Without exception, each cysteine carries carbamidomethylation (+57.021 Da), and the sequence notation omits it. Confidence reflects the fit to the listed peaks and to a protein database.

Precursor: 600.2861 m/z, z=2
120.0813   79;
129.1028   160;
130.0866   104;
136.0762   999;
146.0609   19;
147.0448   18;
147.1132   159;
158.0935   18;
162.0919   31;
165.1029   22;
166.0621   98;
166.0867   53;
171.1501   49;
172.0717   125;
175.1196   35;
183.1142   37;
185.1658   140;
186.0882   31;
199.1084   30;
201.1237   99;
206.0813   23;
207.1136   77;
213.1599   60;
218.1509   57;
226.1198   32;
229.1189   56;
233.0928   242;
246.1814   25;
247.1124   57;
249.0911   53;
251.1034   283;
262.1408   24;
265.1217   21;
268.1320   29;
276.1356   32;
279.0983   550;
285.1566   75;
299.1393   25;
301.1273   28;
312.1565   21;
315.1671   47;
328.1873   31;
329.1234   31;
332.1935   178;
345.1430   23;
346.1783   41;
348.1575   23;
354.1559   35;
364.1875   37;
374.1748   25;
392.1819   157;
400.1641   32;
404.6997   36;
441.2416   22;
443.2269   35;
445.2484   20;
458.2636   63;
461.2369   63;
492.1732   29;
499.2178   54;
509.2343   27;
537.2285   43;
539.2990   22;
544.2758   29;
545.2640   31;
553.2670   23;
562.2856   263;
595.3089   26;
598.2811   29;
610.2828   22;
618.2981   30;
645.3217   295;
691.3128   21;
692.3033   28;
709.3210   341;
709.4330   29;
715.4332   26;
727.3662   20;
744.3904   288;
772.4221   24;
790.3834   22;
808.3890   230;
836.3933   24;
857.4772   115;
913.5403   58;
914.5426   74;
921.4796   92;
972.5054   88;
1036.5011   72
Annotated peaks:
- y1, 147.11
- y2, 218.15
- y3, 332.19
- y4, 461.24
- y5, 562.29
- y6, 709.32
- y7, 808.39
- y7++, 404.70
- y8, 921.48
- y9, 1036.50
- b2, 279.10
- b3, 392.18
- y1-H2O, 129.10
- y1-NH3, 130.09
- y2-NH3, 201.12
- y3-NH3, 315.17
- y4-H2O, 443.23
- y5-H2O, 544.28
- y5-NH3, 545.26
- y6-CH4SO, 645.32
- y6-H2O, 691.31
- y7-CH4SO, 744.39
- y7-H2O, 790.38
- y8-CH4SO, 857.48
- y9-CH4SO, 972.51
- b3-H2O, 374.17
- a2, 251.10
- a3, 364.19
- internal-NA-CO, 158.09
- internal-IV-CO, 185.17
- internal-NA, 186.09
- internal-IV, 213.16
- internal-DI, 229.12
- internal-VM[Oxidation], 247.11
- internal-M[Oxidation]T, 249.09
- internal-DIV, 328.19
- internal-TEN, 345.14
- internal-VM[Oxidation]T, 348.16
- imm(Y), 136.08
Proposed peptides:
* YDIVM[Oxidation]TENAK: very high
Elemental formula: C51H82N12O19S
Calculated monoisotopic mass: 1198.5540 Da
Intensity explained: 72%
Cleavages seen: 9 of 9
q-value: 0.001
Observed mass: 1198.558 Da

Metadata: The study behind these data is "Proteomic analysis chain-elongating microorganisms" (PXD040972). Experimental condition: organism: Clostridium kluyveri-dominated enrichment culture; material: cell pellet; medium: mineral medium. The enzyme used for digestion was trypsin. Acquisition details: instrument Q Exactive, fragmentation HCD.